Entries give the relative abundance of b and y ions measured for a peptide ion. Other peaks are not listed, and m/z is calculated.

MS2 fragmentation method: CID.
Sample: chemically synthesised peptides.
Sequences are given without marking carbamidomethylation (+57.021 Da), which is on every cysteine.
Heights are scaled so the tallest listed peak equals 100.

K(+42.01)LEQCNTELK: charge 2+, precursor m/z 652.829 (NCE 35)
260.1969, 13% [y2]
284.1969, 32% [b2]
302.6687, 2% [y5^2]
351.1680, 2% [b5^2]
382.6840, 2% [y6^2]
389.2395, 9% [y3]
408.1895, 1% [b6^2]
413.2395, 20% [b3]
446.7133, 2% [y7^2]
458.7133, 1% [b7^2]
490.2871, 12% [y4]
511.2346, 1% [y8^2]
523.2346, 4% [b8^2]
541.2980, 12% [b4]
567.7766, 4% [y9^2]
579.7766, 3% [b9^2]
604.3301, 13% [y5]
701.3287, 5% [b5]
764.3607, 27% [y6]
815.3716, 6% [b6]
892.4193, 38% [y7]
916.4193, 6% [b7]
1021.4619, 100% [y8]
1045.4619, 15% [b8]
1134.5459, 9% [y9]
1158.5459, 17% [b9]

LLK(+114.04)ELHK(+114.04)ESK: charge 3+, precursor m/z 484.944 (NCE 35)
227.1754, 7% [b2]
234.1448, 5% [y2]
363.1874, 1% [y3]
371.6957, 5% [y5^2]
424.7531, 3% [b6^2]
428.2378, 21% [y6^2]
469.3133, 11% [b3]
492.7591, 1% [y7^2]
545.8220, 2% [b7^2]
598.3559, 8% [b4]
605.3253, 11% [y4]
610.3433, 12% [b8^2]
613.8280, 100% [y8^2]
653.8593, 3% [b9^2]
670.3701, 42% [y9^2]
742.3842, 2% [y5]
855.4683, 1% [y6]

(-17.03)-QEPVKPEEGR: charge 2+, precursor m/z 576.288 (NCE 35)
232.1404, 10% [y2]
338.1347, 10% [b3]
358.1903, 9% [y6^2]
361.1830, 10% [y3]
437.2031, 5% [b4]
456.2509, 35% [y8^2]
490.2256, 2% [y4]
587.2784, 100% [y5]
662.3508, 1% [b6]
715.3734, 14% [y6]
791.3934, 3% [b7]
814.4418, 2% [y7]
911.4945, 1% [y8]
920.4360, 5% [b8]